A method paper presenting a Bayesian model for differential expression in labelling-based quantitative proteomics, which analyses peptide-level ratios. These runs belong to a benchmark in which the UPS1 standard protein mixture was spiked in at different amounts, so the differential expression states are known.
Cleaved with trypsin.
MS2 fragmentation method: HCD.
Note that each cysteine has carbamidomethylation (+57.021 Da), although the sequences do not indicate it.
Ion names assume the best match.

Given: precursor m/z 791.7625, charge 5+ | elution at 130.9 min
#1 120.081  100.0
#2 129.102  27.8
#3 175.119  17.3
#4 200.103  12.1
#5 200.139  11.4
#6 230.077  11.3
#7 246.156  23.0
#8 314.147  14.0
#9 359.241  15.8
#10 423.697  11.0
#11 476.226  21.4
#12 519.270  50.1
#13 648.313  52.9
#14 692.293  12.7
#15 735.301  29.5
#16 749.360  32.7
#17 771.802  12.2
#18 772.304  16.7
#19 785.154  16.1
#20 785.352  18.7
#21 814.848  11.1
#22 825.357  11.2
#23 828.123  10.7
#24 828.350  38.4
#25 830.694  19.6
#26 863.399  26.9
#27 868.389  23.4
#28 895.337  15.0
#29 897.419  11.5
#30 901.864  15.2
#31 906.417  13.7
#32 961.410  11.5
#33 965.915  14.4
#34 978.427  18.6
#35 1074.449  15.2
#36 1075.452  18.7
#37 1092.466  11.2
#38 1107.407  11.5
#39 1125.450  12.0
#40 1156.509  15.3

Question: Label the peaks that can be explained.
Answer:
ion	m/z
imm(F)	120.081
y1	175.119
internal ND	230.077
y2	246.156
y3	359.241
y7-NH3 2+	423.697
b4	476.226
y4	519.270
y5	648.313
b7	735.301
y6	749.360
b13 2+	771.802
b13 2+ 13C	772.304
b14 2+	828.350
b21 3+	830.694
y7	863.399
b22 3+	868.389
b8	895.337
y8-NH3	961.410
b16 2+	965.915
y8	978.427
y9-H2O	1074.449
y9-NH3	1075.452
y9	1092.466
b10	1107.407

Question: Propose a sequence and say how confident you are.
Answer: FGRN[Deamidated]GSDCPDKFCLFQSETKNLLFNDNTECLAR (prob. 99%)

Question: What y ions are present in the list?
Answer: y1, y2, y3, y4, y5, y6, y7, y8 and y9.

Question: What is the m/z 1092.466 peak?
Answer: The signal at m/z 1092.466 corresponds to y9, namely the last 9 residues (NDNTECLAR), charge 1+.

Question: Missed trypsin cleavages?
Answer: 3, C-terminal to R3, K11 and K20.

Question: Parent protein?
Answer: Lactotransferrin (LTF, P02788), residues 639 to 671.